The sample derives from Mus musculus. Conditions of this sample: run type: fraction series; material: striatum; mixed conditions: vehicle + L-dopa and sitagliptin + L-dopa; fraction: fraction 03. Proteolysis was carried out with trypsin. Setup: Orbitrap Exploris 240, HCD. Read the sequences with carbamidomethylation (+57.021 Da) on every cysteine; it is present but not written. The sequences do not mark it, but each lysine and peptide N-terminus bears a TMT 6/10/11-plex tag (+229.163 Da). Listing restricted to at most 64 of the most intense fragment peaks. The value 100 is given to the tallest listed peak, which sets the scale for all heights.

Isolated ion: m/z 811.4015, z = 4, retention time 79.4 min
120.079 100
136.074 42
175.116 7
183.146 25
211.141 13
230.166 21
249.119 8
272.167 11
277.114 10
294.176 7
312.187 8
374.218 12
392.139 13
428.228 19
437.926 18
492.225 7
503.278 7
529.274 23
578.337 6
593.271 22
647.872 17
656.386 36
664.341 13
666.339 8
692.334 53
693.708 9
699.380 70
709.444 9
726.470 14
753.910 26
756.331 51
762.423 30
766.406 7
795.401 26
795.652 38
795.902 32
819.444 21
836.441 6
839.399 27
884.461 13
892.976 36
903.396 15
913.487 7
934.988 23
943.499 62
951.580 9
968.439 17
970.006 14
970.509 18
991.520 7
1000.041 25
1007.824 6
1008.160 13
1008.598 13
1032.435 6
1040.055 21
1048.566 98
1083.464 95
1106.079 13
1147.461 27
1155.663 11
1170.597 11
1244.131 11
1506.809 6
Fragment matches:
imm(F) 120.079
imm(Y) 136.074
y1 175.116
int. PL-28 183.146
int. PL 211.141
whole tag 230.166
int. TF 249.119
y2 272.167
int. FE 277.114
int. PLT-18 294.176
int. PLT 312.187
int. FED 392.139
b2-64 428.228
y10^3 437.926
b2 492.225
b3-64 529.274
y9^2 578.337
b3 593.271
y10-17^2 647.872
y10^2 656.386
b4-64 692.334
y17^3 699.380
y4-17 709.444
y4 726.470
y12-17^2 753.910
b4 756.331
y12^2 762.423
p-64^4 795.401
p-64^4+i 795.652
p-64^4+2i 795.902
y13^2 819.444
b5-64 839.399
y14-17^2 884.461
y14^2 892.976
b5 903.396
y15-17^2 934.988
y15^2 943.499
y7 951.580
b6-64 968.439
y16-17^2 991.520
y16^2 1000.041
y8 1008.598
b6 1032.435
y17-17^2 1040.055
y17^2 1048.566
b7-64 1083.464
y18^2 1106.079
b7 1147.461
y9 1155.663
y19^2 1170.597
y20^2 1244.131
y12-17 1506.809
Peptide: M[Oxidation]DTYFEDPLTFNPDRFGPGAPKPR
Assignment confidence: 99%
Lower-ranked matches: none found
Modified residues: oxidation on M1; Molecular formula: C142[13C]8H222N34[15N]2O42S; Calculated monoisotopic mass: 3241.6272 Da; Matched intensity: 92%; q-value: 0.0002; Protein match: Cholesterol 24-hydroxylase (Cyp46a1, Q9WVK8); Species: Mus musculus; Order taken from the database: M1-D2, P13-D14, P18-A20, P21-K22